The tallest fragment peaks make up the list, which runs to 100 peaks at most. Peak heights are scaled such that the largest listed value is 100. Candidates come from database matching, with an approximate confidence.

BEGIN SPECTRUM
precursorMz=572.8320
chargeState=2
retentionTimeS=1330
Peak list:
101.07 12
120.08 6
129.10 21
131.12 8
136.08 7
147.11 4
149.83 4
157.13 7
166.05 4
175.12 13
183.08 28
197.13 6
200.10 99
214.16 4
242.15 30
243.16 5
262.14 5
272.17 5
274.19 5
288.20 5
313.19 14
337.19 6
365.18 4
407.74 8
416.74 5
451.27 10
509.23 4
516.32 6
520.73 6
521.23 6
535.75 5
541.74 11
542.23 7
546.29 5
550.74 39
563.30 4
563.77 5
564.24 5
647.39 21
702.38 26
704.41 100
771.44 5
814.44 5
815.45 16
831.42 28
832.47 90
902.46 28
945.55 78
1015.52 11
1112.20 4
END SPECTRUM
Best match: AQIQGPVYIR (near certain)
PTMs: none | Monoisotopic mass: 1143.6400 Da | Share of listed intensity explained: 63% | Bond coverage: 7 of 9 | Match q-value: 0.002 | Neutral mass: 1143.649 Da | Order taken from the database: A1-Q2, P6-V7
Identified fragments: Q immonium (101.07); Y immonium (136.08); y1 (175.12); b2-NH3 (183.08); int(PV) (197.13); b2 (200.10); int(QI) (242.15); y2 (288.20); b3 (313.19); y7^2 (416.74); y3 (451.27); y5 (647.39); y6 (704.41); y7-NH3 (815.45); y7 (832.47); y8 (945.55)

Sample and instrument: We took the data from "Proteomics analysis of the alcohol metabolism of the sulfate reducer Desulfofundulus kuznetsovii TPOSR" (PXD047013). In terms of species, the sample is from Desulfofundulus sp. TPOSR. Conditions of this sample: strain: TPOSR (DSM 110707); genome: GCF_011393055.1; material: cells; treatment: methanol (20 mM) as electron donor; time: mid-exponential phase. Protein digestion was performed with trypsin. Instrument: Orbitrap Exploris 480, HCD.